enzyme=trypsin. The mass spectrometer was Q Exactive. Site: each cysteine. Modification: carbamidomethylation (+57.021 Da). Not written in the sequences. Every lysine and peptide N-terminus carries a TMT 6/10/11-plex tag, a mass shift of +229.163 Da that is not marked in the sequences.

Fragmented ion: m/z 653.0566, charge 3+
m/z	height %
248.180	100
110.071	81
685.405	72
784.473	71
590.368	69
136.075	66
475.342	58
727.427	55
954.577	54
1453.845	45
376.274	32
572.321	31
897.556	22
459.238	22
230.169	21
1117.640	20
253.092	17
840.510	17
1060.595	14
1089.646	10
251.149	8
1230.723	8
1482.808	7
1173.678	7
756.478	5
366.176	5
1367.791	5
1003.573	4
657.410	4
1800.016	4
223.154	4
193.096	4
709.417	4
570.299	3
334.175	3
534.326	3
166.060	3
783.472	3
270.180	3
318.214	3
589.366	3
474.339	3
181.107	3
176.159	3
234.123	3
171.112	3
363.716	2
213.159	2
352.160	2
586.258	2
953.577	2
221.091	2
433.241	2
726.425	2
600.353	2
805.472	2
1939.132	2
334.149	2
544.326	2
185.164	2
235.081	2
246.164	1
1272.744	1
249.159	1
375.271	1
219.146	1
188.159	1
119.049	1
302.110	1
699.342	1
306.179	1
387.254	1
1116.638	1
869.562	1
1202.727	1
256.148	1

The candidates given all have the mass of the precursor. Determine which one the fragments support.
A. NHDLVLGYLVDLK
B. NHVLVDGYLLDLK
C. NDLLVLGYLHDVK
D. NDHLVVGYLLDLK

The answer is C, NDLLVLGYLHDVK. A count of matched b and y ions gives 1 for A, 1 for B, 19 for C and 2 for D.

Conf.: 0.99
Ion assignments: 110.071 (imm. H), 685.405 (b4), 784.473 (b5), 590.368 (y3), 136.075 (imm. Y), 475.342 (y2), 727.427 (y4), 954.577 (b7), 376.274 (y1), 572.321 (b3), 897.556 (b6), 459.238 (b2), 230.169 (cleaved tag), 1117.640 (b8), 253.092 (int. HD), 840.510 (y5), 1060.595 (y7), 1089.646 (a8), 251.149 (int. LH), 1230.723 (b9), 1482.808 (b11), 1173.678 (y8), 756.478 (a5), 366.176 (int. LHD), 1367.791 (b10), 1003.573 (y6), 657.410 (a4), 223.154 (int. LH-CO), 193.096 (int. GY-CO), 709.417 (y4-H2O), 334.175 (int. LGY), 270.180 (int. VLG), 171.112 (int. LG), 213.159 (int. LV), 352.160 (int. HDV), 221.091 (int. GY), 433.241 (int. VLGY), 544.326 (a3), 185.164 (int. LV-CO), 1272.744 (y9), 869.562 (a6), 1202.727 (a9)